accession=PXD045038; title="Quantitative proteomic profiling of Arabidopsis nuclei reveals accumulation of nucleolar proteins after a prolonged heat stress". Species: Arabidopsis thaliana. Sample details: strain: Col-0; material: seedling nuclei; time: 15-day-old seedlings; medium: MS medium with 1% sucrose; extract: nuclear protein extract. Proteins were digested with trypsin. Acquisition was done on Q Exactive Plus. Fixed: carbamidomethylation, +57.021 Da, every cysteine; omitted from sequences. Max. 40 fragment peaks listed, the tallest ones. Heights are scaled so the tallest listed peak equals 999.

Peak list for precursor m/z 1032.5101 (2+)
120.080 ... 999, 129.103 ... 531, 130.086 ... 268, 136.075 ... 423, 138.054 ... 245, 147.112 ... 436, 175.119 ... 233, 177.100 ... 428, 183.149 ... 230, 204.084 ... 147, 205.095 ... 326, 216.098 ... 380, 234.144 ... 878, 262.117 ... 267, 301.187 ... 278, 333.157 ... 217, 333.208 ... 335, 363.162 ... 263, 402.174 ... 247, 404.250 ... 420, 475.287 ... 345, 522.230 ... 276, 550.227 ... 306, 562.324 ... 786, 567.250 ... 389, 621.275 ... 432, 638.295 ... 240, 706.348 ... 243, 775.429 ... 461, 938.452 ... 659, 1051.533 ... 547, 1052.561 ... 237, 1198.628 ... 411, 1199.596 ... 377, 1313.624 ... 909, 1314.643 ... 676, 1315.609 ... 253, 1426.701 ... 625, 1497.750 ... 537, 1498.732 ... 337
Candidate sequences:
#1 GFTNFALDFLM(+31.99)GGVSAAVSK 90%
Error: +1.1 ppm
Share of listed intensity explained: 76%
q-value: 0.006
Order not fixed by the main ion series: G1-F2, T3-F5, G12-V14
Peak labels:
ion	m/z
y1	147.112
y2	234.144
y3	333.208
y4	404.250
y5	475.287
y6	562.324
y9	775.429
y10	938.452
y11	1051.533
y12	1198.628
y13	1313.624
y14	1426.701
y15	1497.750
b2	205.095
b5	567.250
b6	638.295
y1-H2O	129.103
y1-NH3	130.086
b4-H2O	402.174
b5-NH3	550.227
b6-NH3	621.275
a2	177.100
internal-TN	216.098
internal-NF	262.117
internal-NFA	333.157
internal-FTN	363.162
imm F	120.080